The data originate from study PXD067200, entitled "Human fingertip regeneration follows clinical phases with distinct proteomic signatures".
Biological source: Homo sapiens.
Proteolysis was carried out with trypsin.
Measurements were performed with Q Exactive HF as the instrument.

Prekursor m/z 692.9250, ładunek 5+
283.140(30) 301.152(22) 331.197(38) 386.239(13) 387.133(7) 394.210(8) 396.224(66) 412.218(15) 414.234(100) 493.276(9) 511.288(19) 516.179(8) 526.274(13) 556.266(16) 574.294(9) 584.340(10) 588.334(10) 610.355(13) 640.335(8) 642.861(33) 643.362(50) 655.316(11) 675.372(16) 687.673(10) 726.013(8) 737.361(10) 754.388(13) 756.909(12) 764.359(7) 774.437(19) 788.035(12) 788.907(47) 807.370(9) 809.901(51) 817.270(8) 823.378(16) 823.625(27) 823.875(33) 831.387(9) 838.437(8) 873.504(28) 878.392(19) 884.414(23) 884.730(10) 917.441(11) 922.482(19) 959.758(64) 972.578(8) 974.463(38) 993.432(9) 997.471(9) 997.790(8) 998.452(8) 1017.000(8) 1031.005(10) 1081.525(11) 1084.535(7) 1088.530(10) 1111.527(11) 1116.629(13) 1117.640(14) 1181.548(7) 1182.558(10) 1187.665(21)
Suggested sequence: AVGDKLPEC[+57.0215]EADDGC[+57.0215]PKPPEIAHGYVEHS[+27.9949]VR
Match probability: 0.85
Modified residues: carbamidomethylation on C9, carbamidomethylation on C15 and formylation on S29; Molecular formula: C147H226N42O51S2; Theoretical neutral mass: 3459.5824 Da; Mass error: +1.8 ppm; Backbone bonds with an ion: 14 of 30; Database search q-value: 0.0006; Source protein: Haptoglobin (HP, P00738); Position in protein: 78-108; Species: Homo sapiens; Order not fixed by the main ion series: A1-L6, P7-E10, G14-C15, P16-K17, P18-I21, H28-R31
Explained peaks: int GDK = 301.152 | int PEC[+57.0215] = 387.133 | int GDKL = 414.234 | int PEC[+57.0215]E = 516.179 | y4 = 526.274 | y9^2 = 556.266 | b6 = 584.340 | y5 = 655.316 | y18^3 = 687.673 | y19^3 = 726.013 | y6-NH3 = 737.361 | y6 = 754.388 | y20^3 = 764.359 | y21^3 = 788.035 | y14^2 = 809.901 | y7 = 917.441 | y16^2 = 922.482 | y25^3 = 959.758 | y8 = 974.463 | y18^2 = 1031.005 | y19^2 = 1088.530 | y9 = 1111.527 | y21^2 = 1181.548 | y10 = 1182.558